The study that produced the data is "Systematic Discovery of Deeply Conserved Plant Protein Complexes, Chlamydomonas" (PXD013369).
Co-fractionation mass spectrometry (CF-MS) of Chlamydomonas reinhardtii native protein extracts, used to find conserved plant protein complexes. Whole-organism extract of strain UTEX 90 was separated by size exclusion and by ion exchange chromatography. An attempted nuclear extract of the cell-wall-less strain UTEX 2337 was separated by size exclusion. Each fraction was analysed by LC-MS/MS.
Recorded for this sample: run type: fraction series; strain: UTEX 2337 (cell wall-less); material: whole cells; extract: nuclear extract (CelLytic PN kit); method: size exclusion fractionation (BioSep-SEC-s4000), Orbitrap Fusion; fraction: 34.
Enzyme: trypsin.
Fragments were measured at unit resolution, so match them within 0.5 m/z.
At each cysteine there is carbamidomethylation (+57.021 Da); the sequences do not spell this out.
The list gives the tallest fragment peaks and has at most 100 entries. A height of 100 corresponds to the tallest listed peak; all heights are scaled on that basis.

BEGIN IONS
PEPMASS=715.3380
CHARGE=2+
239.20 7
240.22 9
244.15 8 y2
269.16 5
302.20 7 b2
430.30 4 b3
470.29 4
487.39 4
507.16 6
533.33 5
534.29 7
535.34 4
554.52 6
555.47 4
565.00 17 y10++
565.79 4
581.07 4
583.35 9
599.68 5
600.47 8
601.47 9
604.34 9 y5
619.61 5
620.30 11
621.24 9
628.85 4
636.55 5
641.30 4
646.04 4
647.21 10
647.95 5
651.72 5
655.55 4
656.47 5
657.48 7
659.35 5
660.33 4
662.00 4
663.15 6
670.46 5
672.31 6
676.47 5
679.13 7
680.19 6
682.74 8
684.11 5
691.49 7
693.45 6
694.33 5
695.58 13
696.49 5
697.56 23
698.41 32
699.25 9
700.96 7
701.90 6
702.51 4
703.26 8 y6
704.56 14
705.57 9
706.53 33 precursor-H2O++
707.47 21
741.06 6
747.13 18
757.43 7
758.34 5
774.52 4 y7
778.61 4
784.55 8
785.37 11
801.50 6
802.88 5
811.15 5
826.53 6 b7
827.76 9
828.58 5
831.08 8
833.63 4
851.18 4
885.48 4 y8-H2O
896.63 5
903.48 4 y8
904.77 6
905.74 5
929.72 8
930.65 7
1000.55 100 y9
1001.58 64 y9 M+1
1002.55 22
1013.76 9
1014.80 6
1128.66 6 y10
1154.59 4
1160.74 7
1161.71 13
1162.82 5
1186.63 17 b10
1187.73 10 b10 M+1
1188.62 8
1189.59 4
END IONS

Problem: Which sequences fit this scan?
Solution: (+42.01)-MQKPEAVCAEPK
Certainty: confident
Alternative assignments: none close

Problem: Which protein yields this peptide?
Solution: RRM domain-containing protein (CHLRE_03g177200v5, A0A2K3DXG9), residues 1 to 12.